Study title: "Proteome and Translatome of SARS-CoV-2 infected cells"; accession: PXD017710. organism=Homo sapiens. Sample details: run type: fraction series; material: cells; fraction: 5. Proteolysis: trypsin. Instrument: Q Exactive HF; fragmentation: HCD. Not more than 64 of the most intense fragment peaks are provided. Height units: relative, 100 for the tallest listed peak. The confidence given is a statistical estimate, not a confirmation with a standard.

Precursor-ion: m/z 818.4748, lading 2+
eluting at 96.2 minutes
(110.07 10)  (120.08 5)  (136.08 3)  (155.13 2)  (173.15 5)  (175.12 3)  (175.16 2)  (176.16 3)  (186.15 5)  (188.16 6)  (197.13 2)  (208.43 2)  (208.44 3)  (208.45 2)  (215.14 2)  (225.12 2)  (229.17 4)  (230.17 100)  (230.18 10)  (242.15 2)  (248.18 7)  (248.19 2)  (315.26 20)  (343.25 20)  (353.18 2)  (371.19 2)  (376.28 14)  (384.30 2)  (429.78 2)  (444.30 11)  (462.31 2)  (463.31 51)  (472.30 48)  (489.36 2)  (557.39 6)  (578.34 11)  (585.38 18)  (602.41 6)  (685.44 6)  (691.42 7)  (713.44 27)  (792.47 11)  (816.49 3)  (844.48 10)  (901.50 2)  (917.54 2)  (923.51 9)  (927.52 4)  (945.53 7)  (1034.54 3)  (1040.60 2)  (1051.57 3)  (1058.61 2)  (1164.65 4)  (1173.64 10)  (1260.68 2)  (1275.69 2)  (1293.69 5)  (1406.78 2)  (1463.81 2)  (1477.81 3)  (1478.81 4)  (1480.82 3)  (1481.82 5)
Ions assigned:
197.13,int. TL-18
215.14,int. TL
230.17,whole tag
242.15,int. LQ
315.26,a1
343.25,b1
353.18,int. ELQ-18
371.19,int. ELQ
376.28,y1
444.30,a2
463.31,y2
472.30,b2
557.39,a3
578.34,y3
585.38,b3
685.44,a4
691.42,y4
713.44,b4
792.47,y5
816.49,a5
844.48,b5
917.54,a6
923.51,y6
927.52,b6-18
945.53,b6
1034.54,y7-17
1040.60,b7-18
1051.57,y7
1058.61,b7
1164.65,y8
1173.64,b8
1260.68,b9
1275.69,y9-18
1293.69,y9
Interpretation: (tmt)-IELQMTLDSK(tmt)
Match confidence: 99%
Could also be: -
Modifications: a TMT 6/10/11-plex tag on the N-terminus and a TMT 6/10/11-plex tag on K10
Elemental formula: C66[13C]8H128N14[15N]2O22S
Monoisotopic mass: 1634.9319 Da
Error: +1.9 ppm
Share of listed intensity explained: 80%
Source protein: Rho-associated protein kinase 2 (ROCK2, O75116)
Protein positions: 1103-1112
Species: Homo sapiens